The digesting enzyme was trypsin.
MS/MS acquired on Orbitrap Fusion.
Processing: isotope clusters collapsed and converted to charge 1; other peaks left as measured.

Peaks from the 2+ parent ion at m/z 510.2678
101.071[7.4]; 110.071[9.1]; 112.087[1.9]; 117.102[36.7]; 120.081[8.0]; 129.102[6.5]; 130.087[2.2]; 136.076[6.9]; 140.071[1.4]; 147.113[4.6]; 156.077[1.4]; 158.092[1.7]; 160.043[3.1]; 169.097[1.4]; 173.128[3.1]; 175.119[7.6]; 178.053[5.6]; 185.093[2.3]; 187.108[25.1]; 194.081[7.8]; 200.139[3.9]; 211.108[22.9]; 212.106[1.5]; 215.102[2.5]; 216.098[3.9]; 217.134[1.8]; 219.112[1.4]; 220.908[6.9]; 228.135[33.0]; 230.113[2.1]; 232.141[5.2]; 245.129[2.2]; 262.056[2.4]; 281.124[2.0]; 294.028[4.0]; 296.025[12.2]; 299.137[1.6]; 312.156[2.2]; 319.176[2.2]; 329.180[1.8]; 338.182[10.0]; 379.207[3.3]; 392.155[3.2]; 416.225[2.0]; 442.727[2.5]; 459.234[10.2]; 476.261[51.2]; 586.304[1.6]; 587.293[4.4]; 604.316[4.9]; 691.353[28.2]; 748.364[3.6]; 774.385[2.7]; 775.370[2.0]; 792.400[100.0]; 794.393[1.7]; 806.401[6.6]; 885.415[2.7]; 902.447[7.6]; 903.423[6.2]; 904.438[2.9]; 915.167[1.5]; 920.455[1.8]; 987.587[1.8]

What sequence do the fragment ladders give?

The precursor, m/z 510.2678 with charge state 2+, has neutral mass 1018.521 Da.

In the y series, reading runs from the C-terminus and begins at water plus a proton (19.018):
y1 175.119: +156.101 = R
y2 232.141: +57.022 = G
y3 379.207: +147.066 = F
y4 476.261: +97.054 = P
y5 604.316: +128.055 = Q
y6 691.353: +87.037 = S
y7 792.400: +101.047 = T
y8 920.455: +128.055 = Q
Last y -> MH+ (whole peptide): 99.07 = V

b series, N-terminal residue first, counted from a proton (1.007):
b2 228.135: +227.128 = a gap that fits A + R, or L/I + N, or Q + V (order open)
b3 329.180: +101.045 = T

The matched sequence, VQTSQPFGR, has a theoretical mass of 1018.520 Da.

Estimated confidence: confident, 99%
Peak identities: 101.071 is imm(Q), 112.087 is imm(R-NH3), 120.081 is imm(F), 158.092 is y1-NH3, 175.119 is y1, 200.139 is a2, 211.108 is b2-NH3, 216.098 is internal-SQ, 217.134 is internal-PF-CO, 228.135 is b2, 230.113 is internal-QT, 232.141 is y2, 245.129 is internal-PF, 312.156 is b3-NH3, 329.180 is b3, 379.207 is y3, 459.234 is y4-NH3, 476.261 is y4, 587.293 is y5-NH3, 604.316 is y5, 691.353 is y6, 774.385 is y7-H2O, 775.370 is y7-NH3, 792.400 is y7, 902.447 is y8-H2O, 903.423 is y8-NH3, 920.455 is y8